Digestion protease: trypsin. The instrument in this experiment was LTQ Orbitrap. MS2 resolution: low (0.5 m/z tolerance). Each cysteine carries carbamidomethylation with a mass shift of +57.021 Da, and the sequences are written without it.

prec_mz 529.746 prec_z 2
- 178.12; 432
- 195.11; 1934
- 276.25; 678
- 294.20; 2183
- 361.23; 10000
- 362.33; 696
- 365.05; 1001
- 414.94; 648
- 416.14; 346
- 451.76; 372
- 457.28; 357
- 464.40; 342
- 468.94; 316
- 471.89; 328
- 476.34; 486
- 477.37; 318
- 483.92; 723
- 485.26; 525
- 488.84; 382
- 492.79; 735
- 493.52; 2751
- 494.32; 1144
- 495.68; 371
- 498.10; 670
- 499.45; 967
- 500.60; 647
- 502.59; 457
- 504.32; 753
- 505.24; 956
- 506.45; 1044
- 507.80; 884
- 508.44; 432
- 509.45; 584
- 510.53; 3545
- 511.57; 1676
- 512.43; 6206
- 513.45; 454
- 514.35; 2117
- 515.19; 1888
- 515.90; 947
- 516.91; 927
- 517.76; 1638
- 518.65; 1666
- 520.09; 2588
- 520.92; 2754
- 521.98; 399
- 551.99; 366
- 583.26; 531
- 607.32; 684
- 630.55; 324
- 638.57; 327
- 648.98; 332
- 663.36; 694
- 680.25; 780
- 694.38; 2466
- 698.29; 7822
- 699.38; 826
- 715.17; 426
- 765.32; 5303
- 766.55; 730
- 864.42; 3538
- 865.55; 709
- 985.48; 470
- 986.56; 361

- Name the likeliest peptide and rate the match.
  GHVASMDWR
ID confidence: firm

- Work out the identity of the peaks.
  m/z 195.11: b2
m/z 276.25: b3-H2O
m/z 294.20: b3
m/z 361.23: y2
m/z 362.33: y2 M+1
m/z 476.34: y3
m/z 520.92: precursor-H2O^2+
m/z 583.26: b6
m/z 607.32: y4
m/z 680.25: b7-H2O
m/z 694.38: y5
m/z 698.29: b7
m/z 699.38: b7 M+1
m/z 765.32: y6
m/z 864.42: y7
m/z 865.55: y7 M+1

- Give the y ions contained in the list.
  y2, y3, y4, y5, y6 and y7.

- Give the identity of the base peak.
  Peak at m/z 361.23, assigned y2: the last 2 residues (WR), charge 1+.